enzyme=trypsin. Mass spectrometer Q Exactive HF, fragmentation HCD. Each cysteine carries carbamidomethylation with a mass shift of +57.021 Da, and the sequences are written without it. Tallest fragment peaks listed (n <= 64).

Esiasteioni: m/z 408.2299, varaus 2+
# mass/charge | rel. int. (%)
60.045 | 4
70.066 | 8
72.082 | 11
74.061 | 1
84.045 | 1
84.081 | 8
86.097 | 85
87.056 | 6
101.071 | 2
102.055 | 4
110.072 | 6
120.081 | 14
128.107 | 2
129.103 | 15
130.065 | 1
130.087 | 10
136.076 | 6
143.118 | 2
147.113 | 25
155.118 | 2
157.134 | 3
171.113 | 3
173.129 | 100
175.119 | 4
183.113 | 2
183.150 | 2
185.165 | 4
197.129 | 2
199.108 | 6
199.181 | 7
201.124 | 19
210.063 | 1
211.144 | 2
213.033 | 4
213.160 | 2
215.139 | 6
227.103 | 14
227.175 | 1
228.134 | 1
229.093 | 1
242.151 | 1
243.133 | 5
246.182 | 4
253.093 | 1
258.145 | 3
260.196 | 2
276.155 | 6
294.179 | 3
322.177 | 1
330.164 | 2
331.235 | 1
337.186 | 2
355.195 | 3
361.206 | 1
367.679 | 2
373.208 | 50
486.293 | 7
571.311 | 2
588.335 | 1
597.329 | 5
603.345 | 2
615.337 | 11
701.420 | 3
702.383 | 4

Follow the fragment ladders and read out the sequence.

Given a precursor m/z of 408.2299 and a charge of 2+, the neutral mass equals 814.445 Da.

y series, read from the C-terminus, starting from water plus a proton (19.018):
y1 147.113: +128.095 = K
y2 276.155: +129.042 = E
y3 373.208: +97.053 = P
y4 486.293: +113.085 = L/I
y5 615.337: +129.044 = E
Last y ion to whole peptide (MH+): 200.12 = a gap (could be L/I + S, or T + V, in either order)

b ions: N-terminus first, starting mass one proton (1.007):
b2 201.124: +200.117 = a gap (could be L/I + S, or T + V, in either order)
b3 330.164: +129.040 = E

These steps get as far as <gap 200.117>ELPEK, leaving the gaps open. L = Leu or Ile.

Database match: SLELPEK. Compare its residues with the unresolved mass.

SL accounts for the 200.117 gap (calc. 200.116).
Calculated mass 814.444 Da; observed 814.445 Da.

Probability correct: 98%
Interpreted peaks:
147.113: y_1
276.155: y_2
373.208: y_3
486.293: y_4
615.337: y_5
201.124: b_2
330.164: b_3
129.103: y_1-H2O
130.087: y_1-NH3
258.145: y_2-H2O
355.195: y_3-H2O
597.329: y_5-H2O
183.113: b_2-H2O
60.045: a_1
173.129: a_2
183.150: internal-LP-CO
199.108: internal-PE-CO
211.144: internal-LP
215.139: internal-LE-CO
227.103: internal-PE
243.133: internal-LE
70.066: imm P
84.045: imm E-H2O
84.081: imm K-NH3
86.097: imm L/I
102.055: imm E